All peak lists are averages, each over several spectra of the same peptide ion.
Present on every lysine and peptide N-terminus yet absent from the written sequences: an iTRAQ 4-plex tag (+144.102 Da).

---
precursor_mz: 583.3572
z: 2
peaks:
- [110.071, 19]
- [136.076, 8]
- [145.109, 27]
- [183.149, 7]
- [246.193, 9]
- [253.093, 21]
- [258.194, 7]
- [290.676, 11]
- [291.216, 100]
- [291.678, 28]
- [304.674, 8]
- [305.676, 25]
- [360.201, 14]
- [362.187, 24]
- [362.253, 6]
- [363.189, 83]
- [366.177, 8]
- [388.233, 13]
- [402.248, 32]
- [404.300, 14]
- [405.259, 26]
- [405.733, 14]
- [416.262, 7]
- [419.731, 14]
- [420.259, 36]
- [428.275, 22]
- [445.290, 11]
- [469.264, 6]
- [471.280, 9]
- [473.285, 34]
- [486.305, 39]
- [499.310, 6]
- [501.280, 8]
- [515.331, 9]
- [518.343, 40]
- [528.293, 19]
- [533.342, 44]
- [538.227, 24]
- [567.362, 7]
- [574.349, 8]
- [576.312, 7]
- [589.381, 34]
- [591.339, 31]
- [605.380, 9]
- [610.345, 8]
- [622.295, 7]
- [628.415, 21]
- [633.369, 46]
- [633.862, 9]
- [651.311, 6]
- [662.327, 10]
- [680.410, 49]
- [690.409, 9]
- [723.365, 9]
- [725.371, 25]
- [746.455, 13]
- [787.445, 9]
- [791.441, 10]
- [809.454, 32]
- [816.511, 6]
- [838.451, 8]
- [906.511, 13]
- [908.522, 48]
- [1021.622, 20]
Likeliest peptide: IVEFIEK
Confidence: 0.80
Runners-up: LVEFIEK (confidence 0.15)
Matched peaks (top candidate): cleaved tag = 145.109, b1 = 258.194, y1 = 291.216, y2-H2O = 402.248, y2 = 420.259, b3 = 486.305, y3-H2O = 515.331, y3 = 533.342, precursor-H2O 2+ = 574.349, a4 = 605.380, b4 = 633.369, y4 = 680.410, b5 = 746.455, y5-H2O = 791.441, y5 = 809.454, y6 = 908.522

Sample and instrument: organism=Plasmodium falciparum. Fragment ions were generated by HCD.